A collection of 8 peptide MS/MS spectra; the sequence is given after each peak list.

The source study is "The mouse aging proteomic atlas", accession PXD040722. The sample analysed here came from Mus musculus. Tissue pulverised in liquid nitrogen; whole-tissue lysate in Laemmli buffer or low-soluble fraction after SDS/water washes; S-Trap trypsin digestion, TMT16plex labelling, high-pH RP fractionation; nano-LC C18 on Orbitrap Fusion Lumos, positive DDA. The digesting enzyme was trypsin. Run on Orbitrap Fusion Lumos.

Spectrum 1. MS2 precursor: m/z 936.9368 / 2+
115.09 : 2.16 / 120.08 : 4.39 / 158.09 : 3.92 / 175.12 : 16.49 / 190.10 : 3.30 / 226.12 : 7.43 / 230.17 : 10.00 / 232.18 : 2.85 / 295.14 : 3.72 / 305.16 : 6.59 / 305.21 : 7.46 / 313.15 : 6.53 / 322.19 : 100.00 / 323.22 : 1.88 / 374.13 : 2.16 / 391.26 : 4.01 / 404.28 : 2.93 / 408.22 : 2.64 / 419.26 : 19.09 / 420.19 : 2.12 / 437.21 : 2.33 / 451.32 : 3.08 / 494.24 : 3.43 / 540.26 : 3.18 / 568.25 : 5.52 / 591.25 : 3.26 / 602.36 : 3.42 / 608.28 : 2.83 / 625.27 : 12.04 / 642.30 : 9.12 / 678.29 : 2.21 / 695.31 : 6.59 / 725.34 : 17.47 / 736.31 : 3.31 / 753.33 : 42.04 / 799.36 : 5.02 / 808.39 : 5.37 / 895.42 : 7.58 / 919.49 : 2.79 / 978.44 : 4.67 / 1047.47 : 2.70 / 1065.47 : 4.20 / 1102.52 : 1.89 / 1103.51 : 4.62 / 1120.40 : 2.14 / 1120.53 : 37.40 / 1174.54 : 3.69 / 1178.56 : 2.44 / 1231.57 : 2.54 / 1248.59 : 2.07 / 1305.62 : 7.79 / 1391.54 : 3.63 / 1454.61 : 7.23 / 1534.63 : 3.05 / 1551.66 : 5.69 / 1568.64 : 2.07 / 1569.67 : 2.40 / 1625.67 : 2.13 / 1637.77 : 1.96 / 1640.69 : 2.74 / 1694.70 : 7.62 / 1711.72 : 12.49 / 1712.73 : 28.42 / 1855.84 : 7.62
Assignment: [+304.2071]-NC[+45.9877]GQPQSLSNGDFR, probability 0.90
Peak identities:
ion	m/z
imm F	120.08
y1-NH3	158.09
y1	175.12
int QP	226.12
int PQS-H2O	295.14
y2-NH3	305.16
tag ion	305.21
int PQS	313.15
y2	322.19
int SNGD	374.13
a1	391.26
b1	419.26
y3-NH3	420.19
y3	437.21
y4	494.24
a2	540.26
b2	568.25
y5-NH3	591.25
y5	608.28
b3	625.27
y6-NH3	678.29
y6	695.31
a4	725.34
b4-NH3	736.31
b4	753.33
y7	808.39
y8	895.42
b6	978.44
b7-H2O	1047.47
b7	1065.47
y10-H2O	1102.52
y10-NH3	1103.51
y10	1120.53
b8	1178.56
y11-NH3	1231.57
y11	1248.59
y12	1305.62
y13	1454.61

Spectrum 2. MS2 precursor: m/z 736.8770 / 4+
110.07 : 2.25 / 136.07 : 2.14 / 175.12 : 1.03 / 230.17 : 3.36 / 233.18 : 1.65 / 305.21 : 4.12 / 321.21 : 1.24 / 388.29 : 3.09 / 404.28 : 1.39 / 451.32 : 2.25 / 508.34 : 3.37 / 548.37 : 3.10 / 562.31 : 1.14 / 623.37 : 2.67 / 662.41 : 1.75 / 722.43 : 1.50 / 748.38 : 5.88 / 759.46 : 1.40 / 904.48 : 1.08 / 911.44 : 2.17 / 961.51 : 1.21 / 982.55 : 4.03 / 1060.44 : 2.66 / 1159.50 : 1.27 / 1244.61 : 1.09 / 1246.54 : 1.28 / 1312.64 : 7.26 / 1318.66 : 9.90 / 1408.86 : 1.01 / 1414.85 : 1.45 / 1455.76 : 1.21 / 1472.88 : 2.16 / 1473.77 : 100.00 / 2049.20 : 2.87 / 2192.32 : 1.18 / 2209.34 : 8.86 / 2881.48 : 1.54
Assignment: [+304.2071]-EQADYC[+45.9877]VSHM[+15.9949]K[+304.2071]PYVDGK[+304.2071], probability 0.90
Taxon: Mus musculus
Peak identities:
ion	m/z
imm H	110.07
imm Y	136.07
tag ion	305.21
y1	451.32
y2	508.34
b2	562.31
y3	623.37
y4	722.43
b4	748.38
b5	911.44
y6	982.55
b6	1060.44
b7	1159.50
b8	1246.54
y7	1414.85

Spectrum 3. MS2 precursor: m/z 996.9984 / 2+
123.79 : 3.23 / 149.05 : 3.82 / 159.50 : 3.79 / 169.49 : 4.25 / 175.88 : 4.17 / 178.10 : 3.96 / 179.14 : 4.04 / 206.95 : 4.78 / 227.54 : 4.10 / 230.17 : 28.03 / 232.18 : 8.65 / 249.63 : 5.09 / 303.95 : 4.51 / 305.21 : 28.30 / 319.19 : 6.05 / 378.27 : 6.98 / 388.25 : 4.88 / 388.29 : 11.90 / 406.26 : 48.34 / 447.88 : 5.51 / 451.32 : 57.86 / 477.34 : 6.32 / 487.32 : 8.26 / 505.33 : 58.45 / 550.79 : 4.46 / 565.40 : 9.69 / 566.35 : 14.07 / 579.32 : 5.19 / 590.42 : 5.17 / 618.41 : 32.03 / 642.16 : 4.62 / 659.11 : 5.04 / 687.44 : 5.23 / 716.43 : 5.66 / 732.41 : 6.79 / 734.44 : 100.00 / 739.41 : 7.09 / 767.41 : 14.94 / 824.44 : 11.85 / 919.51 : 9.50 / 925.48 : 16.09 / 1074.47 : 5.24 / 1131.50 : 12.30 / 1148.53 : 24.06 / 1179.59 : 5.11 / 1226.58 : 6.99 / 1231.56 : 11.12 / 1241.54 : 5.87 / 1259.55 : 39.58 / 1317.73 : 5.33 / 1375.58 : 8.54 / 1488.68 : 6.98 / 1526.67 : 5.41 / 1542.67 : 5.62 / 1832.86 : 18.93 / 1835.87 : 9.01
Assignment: [+304.2071]-TVLC[+45.9877]GTC[+45.9877]GQPADK[+304.2071], probability 0.90
Peak identities:
ion	m/z
tag ion	305.21
a1	378.27
b1	406.26
y1	451.32
a2	477.34
b2-H2O	487.32
b2	505.33
y2	566.35
a3	590.42
b3	618.41
y4-H2O	716.43
y4	734.44
b4	767.41
b5	824.44
y6	919.51
b6	925.48
b7	1074.47
b8	1131.50
y9	1226.58
a9	1231.56
b9-H2O	1241.54
b9	1259.55
y10	1375.58
y11	1488.68
b12	1542.67

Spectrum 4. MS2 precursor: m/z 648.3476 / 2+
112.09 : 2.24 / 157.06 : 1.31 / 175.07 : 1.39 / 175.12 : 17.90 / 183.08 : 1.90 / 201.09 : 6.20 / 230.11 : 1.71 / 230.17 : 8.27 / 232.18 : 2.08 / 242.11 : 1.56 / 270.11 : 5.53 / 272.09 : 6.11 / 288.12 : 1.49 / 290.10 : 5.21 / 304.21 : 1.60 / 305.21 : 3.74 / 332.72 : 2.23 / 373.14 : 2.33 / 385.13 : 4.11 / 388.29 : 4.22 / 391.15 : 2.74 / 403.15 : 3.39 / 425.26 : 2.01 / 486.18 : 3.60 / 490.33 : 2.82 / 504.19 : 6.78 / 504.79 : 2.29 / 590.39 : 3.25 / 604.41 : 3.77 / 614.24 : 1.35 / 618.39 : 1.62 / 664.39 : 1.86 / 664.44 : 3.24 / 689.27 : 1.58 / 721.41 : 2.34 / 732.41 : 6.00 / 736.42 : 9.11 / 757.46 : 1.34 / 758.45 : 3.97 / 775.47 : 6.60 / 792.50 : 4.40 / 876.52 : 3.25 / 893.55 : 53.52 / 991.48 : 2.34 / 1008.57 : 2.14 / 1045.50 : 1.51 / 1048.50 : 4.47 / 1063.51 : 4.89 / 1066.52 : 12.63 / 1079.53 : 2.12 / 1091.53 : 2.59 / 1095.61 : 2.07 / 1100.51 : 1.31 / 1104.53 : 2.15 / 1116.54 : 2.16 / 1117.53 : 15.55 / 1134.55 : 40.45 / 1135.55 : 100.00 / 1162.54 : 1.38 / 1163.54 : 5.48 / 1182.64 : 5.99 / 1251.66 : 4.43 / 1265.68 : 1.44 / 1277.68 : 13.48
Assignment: [Acetyl]-ASSDTQGK[TMTpro]R, probability 0.99
Matched intensity: 37%
Taxon: Mus musculus
Peak identities:
ion	m/z
imm R-NH3	112.09
y1	175.12
b2-H2O	183.08
b2	201.09
b3-H2O	270.11
int SSD-H2O	272.09
b3	288.12
int SSD	290.10
tag ion	305.21
b4-H2O	385.13
int SSDT	391.15
b4	403.15
b5-H2O	486.18
b5	504.19
y6++	504.79
y2-NH3	590.39
b6-H2O	614.24
int QGK[TMTpro]	618.39
y3	664.44
b7	689.27
y4-NH3	775.47
y4	792.50
y5-NH3	876.52
y5	893.55
y6	1008.57
y7	1095.61
y8	1182.64

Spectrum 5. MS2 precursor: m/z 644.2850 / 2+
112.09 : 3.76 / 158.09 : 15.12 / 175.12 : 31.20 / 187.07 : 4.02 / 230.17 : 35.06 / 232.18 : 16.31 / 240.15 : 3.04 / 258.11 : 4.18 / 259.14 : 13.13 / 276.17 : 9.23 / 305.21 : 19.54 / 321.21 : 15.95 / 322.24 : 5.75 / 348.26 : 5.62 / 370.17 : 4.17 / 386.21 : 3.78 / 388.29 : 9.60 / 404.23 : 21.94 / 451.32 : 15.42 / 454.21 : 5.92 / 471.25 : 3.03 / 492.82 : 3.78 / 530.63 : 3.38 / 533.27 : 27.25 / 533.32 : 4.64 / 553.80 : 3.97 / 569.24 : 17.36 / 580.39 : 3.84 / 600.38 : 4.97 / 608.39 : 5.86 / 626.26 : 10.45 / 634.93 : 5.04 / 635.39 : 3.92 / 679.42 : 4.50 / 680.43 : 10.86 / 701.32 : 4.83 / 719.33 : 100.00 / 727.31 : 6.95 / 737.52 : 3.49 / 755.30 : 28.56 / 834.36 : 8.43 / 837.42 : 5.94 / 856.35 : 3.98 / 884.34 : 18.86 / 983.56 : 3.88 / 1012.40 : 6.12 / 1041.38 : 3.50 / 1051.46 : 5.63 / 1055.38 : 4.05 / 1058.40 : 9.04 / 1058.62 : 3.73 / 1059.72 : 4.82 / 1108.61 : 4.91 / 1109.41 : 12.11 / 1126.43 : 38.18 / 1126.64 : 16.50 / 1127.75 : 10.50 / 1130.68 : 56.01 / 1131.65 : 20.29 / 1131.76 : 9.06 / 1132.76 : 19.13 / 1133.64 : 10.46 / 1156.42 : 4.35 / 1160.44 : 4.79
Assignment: [+304.2071]-C[+45.9877]DGEEQTR, probability 0.90
Peak identities:
ion	m/z
imm R-NH3	112.09
y1-NH3	158.09
y1	175.12
int GE	187.07
int EQ	258.11
y2-NH3	259.14
y2	276.17
tag ion	305.21
y3-H2O	386.21
y3	404.23
b1	454.21
y4	533.27
b2	569.24
b3	626.26
y6-H2O	701.32
y6	719.33
a4	727.31
b4	755.30
y7	834.36
a5	856.35
b5	884.34
b6	1012.40

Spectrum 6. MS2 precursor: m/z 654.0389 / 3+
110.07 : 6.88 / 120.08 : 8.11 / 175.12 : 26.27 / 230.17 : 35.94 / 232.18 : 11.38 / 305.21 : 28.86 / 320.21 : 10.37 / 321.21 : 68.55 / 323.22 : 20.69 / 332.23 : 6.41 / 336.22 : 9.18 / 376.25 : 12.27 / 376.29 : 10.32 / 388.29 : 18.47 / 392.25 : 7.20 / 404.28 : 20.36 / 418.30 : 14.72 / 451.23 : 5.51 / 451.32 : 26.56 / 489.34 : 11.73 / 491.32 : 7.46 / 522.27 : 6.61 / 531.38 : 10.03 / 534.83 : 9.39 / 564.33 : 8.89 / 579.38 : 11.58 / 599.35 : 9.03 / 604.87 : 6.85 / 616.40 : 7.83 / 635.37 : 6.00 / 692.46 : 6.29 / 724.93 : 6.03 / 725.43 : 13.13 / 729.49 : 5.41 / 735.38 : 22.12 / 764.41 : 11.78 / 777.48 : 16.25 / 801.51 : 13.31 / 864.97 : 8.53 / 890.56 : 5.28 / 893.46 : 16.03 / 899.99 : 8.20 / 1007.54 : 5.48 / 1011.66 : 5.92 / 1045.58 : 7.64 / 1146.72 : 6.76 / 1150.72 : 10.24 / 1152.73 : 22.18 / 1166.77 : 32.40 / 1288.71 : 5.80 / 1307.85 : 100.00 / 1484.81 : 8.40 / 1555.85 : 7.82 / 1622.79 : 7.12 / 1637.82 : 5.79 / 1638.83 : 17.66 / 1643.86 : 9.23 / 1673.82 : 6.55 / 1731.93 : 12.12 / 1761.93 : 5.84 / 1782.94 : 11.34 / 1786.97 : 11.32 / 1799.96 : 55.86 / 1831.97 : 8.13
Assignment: [TMTpro]-TASAEEIK[TMTpro]AFER, probability 0.90
Matched intensity: 11%
Taxon: Mus musculus
Peak identities:
ion	m/z
imm F	120.08
y1	175.12
tag ion	305.21
y3	451.23
y4	522.27
b3	564.33
b4	635.37
b5	764.41

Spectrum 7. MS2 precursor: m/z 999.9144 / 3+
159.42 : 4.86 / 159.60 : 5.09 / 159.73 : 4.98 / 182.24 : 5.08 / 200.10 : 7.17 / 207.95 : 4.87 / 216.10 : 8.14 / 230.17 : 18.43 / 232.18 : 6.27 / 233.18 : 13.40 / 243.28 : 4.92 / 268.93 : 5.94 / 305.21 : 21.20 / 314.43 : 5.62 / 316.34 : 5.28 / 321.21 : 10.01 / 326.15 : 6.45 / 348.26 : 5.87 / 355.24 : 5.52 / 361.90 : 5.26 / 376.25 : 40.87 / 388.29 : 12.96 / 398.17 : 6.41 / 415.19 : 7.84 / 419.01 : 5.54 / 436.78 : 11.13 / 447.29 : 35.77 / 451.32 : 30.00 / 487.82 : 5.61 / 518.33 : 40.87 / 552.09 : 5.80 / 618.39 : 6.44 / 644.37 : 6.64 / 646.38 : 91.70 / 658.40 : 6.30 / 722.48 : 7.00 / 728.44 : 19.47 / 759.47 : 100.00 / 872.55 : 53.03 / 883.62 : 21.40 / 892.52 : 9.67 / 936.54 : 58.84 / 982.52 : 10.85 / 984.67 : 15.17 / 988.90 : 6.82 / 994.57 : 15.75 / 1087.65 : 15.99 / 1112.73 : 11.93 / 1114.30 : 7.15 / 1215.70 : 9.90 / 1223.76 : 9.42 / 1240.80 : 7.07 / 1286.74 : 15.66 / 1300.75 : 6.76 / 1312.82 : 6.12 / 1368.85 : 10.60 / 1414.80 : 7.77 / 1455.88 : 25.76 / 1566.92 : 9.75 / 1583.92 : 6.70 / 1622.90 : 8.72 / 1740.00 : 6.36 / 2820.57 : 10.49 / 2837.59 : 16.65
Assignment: [TMTpro]-AAAQLLQSQAQQSGAQQTK[TMTpro]K[TMTpro], probability 0.99
Matched intensity: 65%
Taxon: Mus musculus
Peak identities:
ion	m/z
int AQ	200.10
int QS	216.10
tag ion	305.21
a1	348.26
int QLL	355.24
b1	376.25
int QSQA	415.19
b2	447.29
y1	451.32
b3	518.33
a4	618.39
b4	646.38
y8++	728.44
b5	759.47
b6	872.55
y2	883.62
y3	984.67
b8	1087.65
y4	1112.73
b9	1215.70
y5-NH3	1223.76
b10	1286.74
y7	1368.85
b11	1414.80
y8	1455.88
y9-NH3	1566.92
y9	1583.92

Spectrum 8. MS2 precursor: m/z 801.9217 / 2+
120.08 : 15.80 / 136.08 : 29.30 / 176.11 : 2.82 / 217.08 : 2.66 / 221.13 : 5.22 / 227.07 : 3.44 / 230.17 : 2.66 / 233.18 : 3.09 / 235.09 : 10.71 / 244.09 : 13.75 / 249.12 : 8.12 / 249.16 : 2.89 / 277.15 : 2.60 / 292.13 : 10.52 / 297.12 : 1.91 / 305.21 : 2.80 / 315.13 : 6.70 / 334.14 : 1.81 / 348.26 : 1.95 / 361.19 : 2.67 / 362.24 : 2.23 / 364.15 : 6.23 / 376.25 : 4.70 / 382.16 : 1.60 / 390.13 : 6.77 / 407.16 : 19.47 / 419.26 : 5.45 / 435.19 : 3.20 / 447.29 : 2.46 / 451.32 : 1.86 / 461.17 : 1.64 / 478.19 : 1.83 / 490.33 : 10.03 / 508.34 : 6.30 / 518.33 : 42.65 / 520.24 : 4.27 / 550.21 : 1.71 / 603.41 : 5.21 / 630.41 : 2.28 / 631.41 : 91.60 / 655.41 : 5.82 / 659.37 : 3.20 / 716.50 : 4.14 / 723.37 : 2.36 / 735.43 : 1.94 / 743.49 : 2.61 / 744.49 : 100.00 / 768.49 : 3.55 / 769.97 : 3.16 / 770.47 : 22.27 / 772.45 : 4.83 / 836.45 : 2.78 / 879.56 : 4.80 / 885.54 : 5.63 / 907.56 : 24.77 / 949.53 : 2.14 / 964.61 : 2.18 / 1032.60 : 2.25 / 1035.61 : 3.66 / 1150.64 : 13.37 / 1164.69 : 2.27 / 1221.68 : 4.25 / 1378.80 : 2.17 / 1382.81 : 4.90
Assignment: [TMTpro]-GGVILYQDAFTD, probability 0.99
Matched intensity: 80%
Peak identities:
ion	m/z
imm F	120.08
imm Y	136.08
y2-H2O	217.08
int FT-CO	221.13
y2	235.09
int QD	244.09
int FT	249.12
int LY-CO	249.16
int LY	277.15
int YQ	292.13
tag ion	305.21
int QDA	315.13
int DAF	334.14
b1	362.24
y3-H2O	364.15
y3	382.16
int YQD	407.16
b2	419.26
y4-H2O	435.19
int YQDA	478.19
a3	490.33
b3	518.33
int LYQD	520.24
y5-H2O	550.21
a4	603.41
b4	631.41
a5	716.50
b5	744.49
a6	879.56
b6	907.56
b7	1035.61
b8	1150.64
b9	1221.68